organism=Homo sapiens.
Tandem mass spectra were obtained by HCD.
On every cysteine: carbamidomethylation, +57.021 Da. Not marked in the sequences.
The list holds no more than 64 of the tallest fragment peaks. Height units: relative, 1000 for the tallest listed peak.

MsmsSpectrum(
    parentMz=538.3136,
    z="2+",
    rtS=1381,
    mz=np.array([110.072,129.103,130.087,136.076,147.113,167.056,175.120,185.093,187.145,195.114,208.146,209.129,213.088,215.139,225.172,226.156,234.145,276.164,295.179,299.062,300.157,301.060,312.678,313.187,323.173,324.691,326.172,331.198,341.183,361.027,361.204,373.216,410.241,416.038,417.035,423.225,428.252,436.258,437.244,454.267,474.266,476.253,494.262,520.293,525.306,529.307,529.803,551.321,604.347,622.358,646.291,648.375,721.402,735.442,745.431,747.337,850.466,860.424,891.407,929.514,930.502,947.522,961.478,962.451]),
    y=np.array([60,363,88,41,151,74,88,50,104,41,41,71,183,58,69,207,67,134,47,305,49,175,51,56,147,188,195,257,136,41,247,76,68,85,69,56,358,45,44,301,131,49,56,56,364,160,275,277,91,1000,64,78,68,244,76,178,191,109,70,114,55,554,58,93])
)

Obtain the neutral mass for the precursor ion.
Multiplying (m/z − 1.00728) by 2 gives a neutral mass of 1074.613 Da.

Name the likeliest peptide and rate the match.
KPDLPPPPSK
Conf.: 99%

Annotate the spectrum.
m/z 129.103: y1-H2O
m/z 130.087: y1-NH3
m/z 147.113: y1
m/z 185.093: int. PS
m/z 195.114: int. PP
m/z 208.146: b2-H2O
m/z 209.129: b2-NH3
m/z 213.088: int. PD
m/z 226.156: b2
m/z 234.145: y2
m/z 276.164: b5^2+
m/z 313.187: a3
m/z 323.173: b3-H2O
m/z 324.691: b6^2+
m/z 326.172: int. PDL
m/z 331.198: y3
m/z 341.183: b3
m/z 373.216: b7^2+
m/z 410.241: y4-H2O
m/z 423.225: int. PDLP
m/z 428.252: y4
m/z 436.258: b4-H2O
m/z 437.244: b4-NH3
m/z 454.267: b4
m/z 474.266: y9^2+
m/z 476.253: int. PPPPS
m/z 525.306: y5
m/z 529.307: precursor-H2O^2+
m/z 529.803: precursor-NH3^2+
m/z 551.321: b5
m/z 604.347: y6-H2O
m/z 622.358: y6
m/z 648.375: b6
m/z 735.442: y7
m/z 745.431: b7
m/z 850.466: y8
m/z 929.514: b9
m/z 930.502: y9-NH3
m/z 947.522: y9